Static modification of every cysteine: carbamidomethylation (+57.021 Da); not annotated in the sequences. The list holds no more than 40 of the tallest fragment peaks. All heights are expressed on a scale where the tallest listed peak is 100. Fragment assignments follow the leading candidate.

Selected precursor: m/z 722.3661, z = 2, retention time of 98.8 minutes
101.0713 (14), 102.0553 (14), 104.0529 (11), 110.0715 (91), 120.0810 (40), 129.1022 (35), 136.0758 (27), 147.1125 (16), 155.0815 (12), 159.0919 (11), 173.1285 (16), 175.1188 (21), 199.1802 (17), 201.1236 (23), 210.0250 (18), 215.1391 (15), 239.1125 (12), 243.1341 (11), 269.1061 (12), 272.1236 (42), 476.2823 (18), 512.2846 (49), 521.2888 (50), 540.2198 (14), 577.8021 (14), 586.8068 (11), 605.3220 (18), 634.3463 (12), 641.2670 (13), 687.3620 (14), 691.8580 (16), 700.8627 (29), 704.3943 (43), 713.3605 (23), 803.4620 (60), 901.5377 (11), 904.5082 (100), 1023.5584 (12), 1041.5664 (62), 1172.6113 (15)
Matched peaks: y1 = 175.1188, y4 = 476.2823, y5 = 605.3220, y6 = 704.3943, y7 = 803.4620, y8 = 904.5082, y9 = 1041.5664, y9++ = 521.2888, y10 = 1172.6113, y10++ = 586.8068, b2 = 272.1236, b4 = 540.2198, b5 = 641.2670, y6-NH3 = 687.3620, y9-H2O = 1023.5584, y9-H2O++ = 512.2846, y10-H2O++ = 577.8021, y11-H2O++ = 634.3463, precursor-H2O++ = 713.3605, TV-CO internal = 173.1285, TV internal = 201.1236, LT internal = 215.1391, HT internal = 239.1125, MH internal = 269.1061, imm. E = 102.0553, imm. M = 104.0529, imm. H = 110.0715
Peptide call: [+43.0058]-DLMHTVVESLTR (99%)
Modifications: carbamylation on the N-terminus
Formula: C60H102N18O21S
Precursor error: -0.8 ppm
Bonds covered: 8 of 11
Source protein: Collagen alpha-1(XIV) chain (COL14A1, Q05707)
Taxon: Homo sapiens
Neutral mass: 1442.718 Da
Residues whose order the peaks leave open: D1-L2, S9-T11

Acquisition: Species sampled: Homo sapiens. Conditions of this sample: material: lung tissue; clinical group: adjacent non-malignant lung tissue; method: nanoLC-MS/MS, Q Exactive Plus, data-dependent, label-free. Fragmented using HCD.